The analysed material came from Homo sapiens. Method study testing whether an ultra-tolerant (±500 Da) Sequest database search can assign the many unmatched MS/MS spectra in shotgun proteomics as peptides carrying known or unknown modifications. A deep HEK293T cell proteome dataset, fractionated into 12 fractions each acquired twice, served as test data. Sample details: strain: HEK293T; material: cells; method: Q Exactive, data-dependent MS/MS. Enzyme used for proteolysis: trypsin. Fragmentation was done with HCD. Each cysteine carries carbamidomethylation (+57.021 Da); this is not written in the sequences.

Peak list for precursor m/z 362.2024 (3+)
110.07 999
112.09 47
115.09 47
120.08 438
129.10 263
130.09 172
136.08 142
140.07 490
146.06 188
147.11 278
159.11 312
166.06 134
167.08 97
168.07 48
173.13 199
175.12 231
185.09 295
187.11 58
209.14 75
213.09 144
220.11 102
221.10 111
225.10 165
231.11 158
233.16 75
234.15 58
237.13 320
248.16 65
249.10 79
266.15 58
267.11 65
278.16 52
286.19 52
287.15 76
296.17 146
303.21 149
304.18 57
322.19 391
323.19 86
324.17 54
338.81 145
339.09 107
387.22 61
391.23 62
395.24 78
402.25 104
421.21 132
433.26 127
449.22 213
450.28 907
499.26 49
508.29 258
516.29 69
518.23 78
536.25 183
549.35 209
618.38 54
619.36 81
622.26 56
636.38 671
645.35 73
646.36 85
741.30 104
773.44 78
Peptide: [Gln->pyro-Glu]-QTVHSVFRK - 0.99
Modified residues: cyclisation to pyroglutamate on the N-terminus | Elemental formula: C49H77N15O13 | Theoretical neutral mass: 1083.5825 Da | Precursor error: +2.6 ppm | Neutral mass: 1083.585 Da
Fragment ions:
- 110.07: immonium H
- 112.09: immonium R-NH3
- 120.08: immonium F
- 129.10: y1-H2O
- 130.09: y1-NH3
- 147.11: y1
- 159.11: SV-CO internal
- 185.09: a2
- 187.11: SV internal
- 209.14: VH-CO internal
- 213.09: b2
- 225.10: HS internal
- 237.13: VH internal
- 286.19: y2-NH3
- 303.21: y2
- 304.18: FR internal
- 324.17: VHS internal
- 387.22: y6^2+
- 433.26: y3-NH3
- 449.22: b4
- 450.28: y3
- 536.25: b5
- 549.35: y4
- 618.38: y5-H2O
- 636.38: y5
- 773.44: y6